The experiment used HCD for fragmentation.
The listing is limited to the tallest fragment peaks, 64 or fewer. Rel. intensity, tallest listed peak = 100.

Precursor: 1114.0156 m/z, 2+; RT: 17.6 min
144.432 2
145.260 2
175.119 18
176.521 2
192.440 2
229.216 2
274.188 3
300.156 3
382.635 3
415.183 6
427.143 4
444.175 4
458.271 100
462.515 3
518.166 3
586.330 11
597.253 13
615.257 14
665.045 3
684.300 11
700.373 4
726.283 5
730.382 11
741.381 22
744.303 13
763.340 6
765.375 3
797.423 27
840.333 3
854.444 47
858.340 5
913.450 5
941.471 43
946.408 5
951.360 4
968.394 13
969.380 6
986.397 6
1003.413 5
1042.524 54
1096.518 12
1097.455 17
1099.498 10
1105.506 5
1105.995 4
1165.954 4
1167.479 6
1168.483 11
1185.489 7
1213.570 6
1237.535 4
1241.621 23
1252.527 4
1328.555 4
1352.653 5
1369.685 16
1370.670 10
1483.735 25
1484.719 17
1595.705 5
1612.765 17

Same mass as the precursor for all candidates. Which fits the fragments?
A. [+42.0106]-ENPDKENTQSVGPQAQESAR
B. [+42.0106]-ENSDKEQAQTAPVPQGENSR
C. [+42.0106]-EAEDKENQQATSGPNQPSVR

C; [+42.0106]-EAEDKENQQATSGPNQPSVR. Count the b and y ions that match: 3 for A, 1 for B and 18 for C.

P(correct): 0.90
Lower-ranked matches: EAEDK[+42.0106]ENQQATSGPNQPSVR 0.10
Ion assignments for the first candidate:
- 458.271: y4
- 1042.524: y10
- 854.444: y8
- 941.471: y9
- 797.423: y7
- 1483.735: y14
- 1241.621: y12
- 175.119: y1
- 1612.765: y15
- 1369.685: y13
- 615.257: b5
- 968.394: b8-H2O
- 597.253: b5-H2O
- 744.303: b6
- 1168.483: b10-NH3
- 586.330: y5
- 1185.489: b10
- 986.397: b8
- 1167.479: b10-H2O
- 969.380: b8-NH3
- 726.283: b6-H2O
- 858.340: b7
- 1105.506: p-NH3(2+)
- 1352.653: y13-NH3
- 700.373: y6
- 840.333: b7-H2O
- 274.188: y2